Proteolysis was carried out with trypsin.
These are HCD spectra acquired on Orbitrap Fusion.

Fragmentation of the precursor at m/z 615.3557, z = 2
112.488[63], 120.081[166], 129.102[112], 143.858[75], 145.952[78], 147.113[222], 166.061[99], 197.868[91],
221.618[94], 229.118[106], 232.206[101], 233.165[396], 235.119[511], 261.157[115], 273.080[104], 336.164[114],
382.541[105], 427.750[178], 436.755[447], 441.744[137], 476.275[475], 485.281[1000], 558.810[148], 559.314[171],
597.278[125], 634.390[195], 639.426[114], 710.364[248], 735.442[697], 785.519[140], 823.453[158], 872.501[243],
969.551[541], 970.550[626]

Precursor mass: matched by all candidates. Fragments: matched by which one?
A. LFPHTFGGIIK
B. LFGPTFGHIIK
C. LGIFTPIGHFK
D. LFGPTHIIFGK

Answer: A, LFPHTFGGIIK. Per candidate, the matched b and y ions number 9 for A, 5 for B, 2 for C and 5 for D.

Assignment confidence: firm
Identified fragments: 485.281 y9++, 735.442 y7, 970.550 y9 iso1, 969.551 y9, 235.119 int PH, 476.275 y9-H2O++, 436.755 y8++, 233.165 a2, 872.501 y8, 147.113 y1, 634.390 y6, 427.750 y8-H2O++, 559.314 y10++ iso1, 120.081 imm F, 558.810 y10++, 597.278 int PHTFGG, 261.157 b2, 336.164 int PHT, 129.102 y1-H2O